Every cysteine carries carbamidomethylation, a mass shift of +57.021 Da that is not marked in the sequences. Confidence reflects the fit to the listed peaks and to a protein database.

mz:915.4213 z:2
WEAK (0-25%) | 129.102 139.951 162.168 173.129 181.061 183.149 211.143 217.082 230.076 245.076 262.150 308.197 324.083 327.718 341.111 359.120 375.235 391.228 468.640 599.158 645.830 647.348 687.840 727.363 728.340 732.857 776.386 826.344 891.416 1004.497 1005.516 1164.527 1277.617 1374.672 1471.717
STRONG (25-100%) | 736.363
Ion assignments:
ion	m/z
int. PL-CO	183.15
int. PL	211.14
a_2	217.08
b_2	245.08
y_2	262.15
int. PPL	308.20
b_3-H2O	341.11
b_3	359.12
y_3	375.24
y_6	647.35
y_12 2+	687.84
y_13-H2O 2+	727.36
y_13 2+	736.36
y_7	776.39
b_7	826.34
y_8	891.42
y_9	1004.50
y_10	1164.53
y_11	1277.62
y_12	1374.67
y_13	1471.72
Candidates, best first:
  DENPPLCLDESGQISR [almost certain, 99%]
Modifications: only the fixed ones | Calculated mass: 1828.8261 Da | Cleavages seen: 11 of 15 | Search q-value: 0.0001 | Protein's organism: Toxoplasma gondii | Observed mass: 1828.828 Da | Residues whose order the peaks leave open: D1-E2, S11-Q13, S15-R16

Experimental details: The material is from Toxoplasma gondii GT1. RON4 immunoprecipitate run into SDS-PAGE gel, in-gel trypsin digestion, nanoLC (Easy nLC 1000, C18) on Q Exactive Plus Orbitrap. The proteins underwent trypsin digestion. Measured on Q Exactive Plus.